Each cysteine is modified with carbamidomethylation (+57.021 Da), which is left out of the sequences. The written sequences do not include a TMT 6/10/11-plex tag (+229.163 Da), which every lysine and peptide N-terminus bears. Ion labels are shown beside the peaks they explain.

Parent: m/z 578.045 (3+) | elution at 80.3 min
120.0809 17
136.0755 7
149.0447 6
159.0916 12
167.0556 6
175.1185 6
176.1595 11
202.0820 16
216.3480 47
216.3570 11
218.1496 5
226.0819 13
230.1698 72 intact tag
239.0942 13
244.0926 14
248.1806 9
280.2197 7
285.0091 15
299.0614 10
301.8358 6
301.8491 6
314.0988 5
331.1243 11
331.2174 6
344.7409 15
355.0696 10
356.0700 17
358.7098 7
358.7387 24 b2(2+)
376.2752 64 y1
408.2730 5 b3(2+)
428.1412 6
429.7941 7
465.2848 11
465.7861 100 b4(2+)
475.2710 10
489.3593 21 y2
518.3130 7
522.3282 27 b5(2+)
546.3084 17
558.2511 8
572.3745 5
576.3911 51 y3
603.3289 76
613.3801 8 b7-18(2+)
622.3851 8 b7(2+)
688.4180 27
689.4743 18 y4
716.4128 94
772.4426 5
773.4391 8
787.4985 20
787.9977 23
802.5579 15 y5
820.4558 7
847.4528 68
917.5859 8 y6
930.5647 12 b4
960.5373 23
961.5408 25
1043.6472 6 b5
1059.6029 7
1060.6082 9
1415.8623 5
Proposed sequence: KEVDLLSLK
Certainty: 0.99
Modifications: only the fixed ones
Chemical formula: C71[13C]12H145N14[15N]3O21
Theoretical neutral mass: 1731.1115 Da
Matched intensity: 36%
Backbone bonds with an ion: 7 of 8
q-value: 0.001
Protein: Hemocyanin type 1 (A0A7R6RYX0)
Precursor neutral mass: 1731.113 Da
Residues whose order the peaks leave open: K1-E2

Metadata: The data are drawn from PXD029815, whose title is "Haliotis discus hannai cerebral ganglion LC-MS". Sample: Haliotis discus hannai. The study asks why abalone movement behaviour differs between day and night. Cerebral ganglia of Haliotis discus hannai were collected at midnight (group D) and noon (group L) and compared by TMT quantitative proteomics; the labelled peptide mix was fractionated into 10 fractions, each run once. Protease: trypsin. MS instrument: LTQ FT | fragmentation: HCD.